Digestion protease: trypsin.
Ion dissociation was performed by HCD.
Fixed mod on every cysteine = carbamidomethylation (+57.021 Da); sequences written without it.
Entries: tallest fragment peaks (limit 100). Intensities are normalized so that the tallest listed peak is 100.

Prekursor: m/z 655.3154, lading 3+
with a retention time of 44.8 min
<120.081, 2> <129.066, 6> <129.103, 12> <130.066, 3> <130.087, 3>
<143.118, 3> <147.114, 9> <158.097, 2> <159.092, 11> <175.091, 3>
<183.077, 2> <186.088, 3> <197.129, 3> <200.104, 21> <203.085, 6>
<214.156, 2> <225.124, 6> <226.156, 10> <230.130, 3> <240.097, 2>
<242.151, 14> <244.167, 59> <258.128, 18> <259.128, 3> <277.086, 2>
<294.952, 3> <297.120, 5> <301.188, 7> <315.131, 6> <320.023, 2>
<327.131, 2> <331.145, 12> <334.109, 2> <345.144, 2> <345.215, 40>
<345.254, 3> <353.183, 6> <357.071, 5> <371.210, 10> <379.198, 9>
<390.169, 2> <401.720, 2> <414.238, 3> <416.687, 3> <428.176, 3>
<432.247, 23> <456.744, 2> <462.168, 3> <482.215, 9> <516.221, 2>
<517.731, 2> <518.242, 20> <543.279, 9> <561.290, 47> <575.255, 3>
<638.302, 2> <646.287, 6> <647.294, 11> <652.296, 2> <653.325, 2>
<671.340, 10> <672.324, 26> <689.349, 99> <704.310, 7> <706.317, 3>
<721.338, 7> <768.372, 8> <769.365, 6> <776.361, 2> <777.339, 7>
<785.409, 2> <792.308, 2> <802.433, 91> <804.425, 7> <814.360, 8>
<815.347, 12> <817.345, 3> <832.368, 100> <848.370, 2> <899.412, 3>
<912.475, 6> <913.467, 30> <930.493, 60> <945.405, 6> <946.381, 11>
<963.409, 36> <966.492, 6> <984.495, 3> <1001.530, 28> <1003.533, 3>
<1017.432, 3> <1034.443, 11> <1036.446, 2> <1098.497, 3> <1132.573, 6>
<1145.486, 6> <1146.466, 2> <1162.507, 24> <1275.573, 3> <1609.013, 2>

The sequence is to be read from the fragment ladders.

From precursor m/z 655.3154 and charge 3+, the neutral mass comes to 1962.924 Da.

y series, C-terminal end first, starting from the mass of water plus a proton (19.018):
y1 147.114: +128.096 = K
y2 244.167: +97.053 = P
y3 345.215: +101.048 = T
y4 432.247: +87.032 = S
y5 561.290: +129.043 = E
y6 689.349: +128.059 = Q
y7 802.433: +113.084 = L/I
y8 930.493: +128.060 = Q
y9 1001.530: +71.037 = A
y10 1132.573: +131.043 = M
From: last y ion; to: whole peptide (MH+); difference: 831.36 = an unresolved gap

Reading from the N-terminal end, the b series starts at a proton (1.007):
b2 258.128: +257.121 = a gap that could be A + W, or E + K, or E + Q
b3 371.210: +113.082 = L/I
b4 518.242: +147.032 = M(+15.99)
b5 647.294: +129.052 = E
b6 704.310: +57.016 = G
b7 832.368: +128.058 = Q
b8 963.409: +131.041 = M
b9 1034.443: +71.034 = A
b10 1162.507: +128.064 = Q

Sequence with mass gaps: [257.121 Da]LM[+15.9949]EGQMAQLQESTPK. Any L could be I.

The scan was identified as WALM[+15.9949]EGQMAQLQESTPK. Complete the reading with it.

WA weighs 257.116, for the gap of 257.121.
The whole peptide comes to 1962.918 Da, against 1962.924 measured.

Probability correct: 98%
Identified fragments:
ion	m/z
y1 +K	147.114
y2 +P	244.167
y3 +T	345.215
y4 +S	432.247
y5 +E	561.290
y6 +Q	689.349
y7 +L	802.433
y7++	401.720
y8 +Q	930.493
y9 +A	1001.530
y10 +M	1132.573
b2 +WA	258.128
b3 +L	371.210
b4 +M[+15.9949]	518.242
b5 +E	647.294
b6 +G	704.310
b7 +Q	832.368
b8 +M	963.409
b9 +A	1034.443
b10 +Q	1162.507
y1-H2O	129.103
y1-NH3	130.087
y2-H2O	226.156
y4-H2O	414.238
y5-H2O	543.279
y6-H2O	671.340
y6-NH3	672.324
y7-NH3	785.409
y8-H2O	912.475
y8-NH3	913.467
y8-H2O++	456.744
y9-NH3	984.495
b7-CH4SO	768.372
b7-H2O	814.360
b7-NH3	815.347
b8-CH4SO	899.412
b8-H2O	945.405
b8-NH3	946.381
b10-NH3	1145.486
a2	230.130
int(MA-CO)	175.091
int(GQ)	186.088
int(AQ)	200.104
int(MA)	203.085
int(QL-CO)	214.156
int(QL)	242.151
int(M[+15.9949]E)	277.086
int(EGQ-H2O)	297.120
int(EGQ)	315.131
int(QES-H2O)	327.131
int(QMA)	331.145
int(M[+15.9949]EG)	334.109
int(QES)	345.144
int(LM[+15.9949]E)	390.169
int(M[+15.9949]EGQ)	462.168
imm W	159.092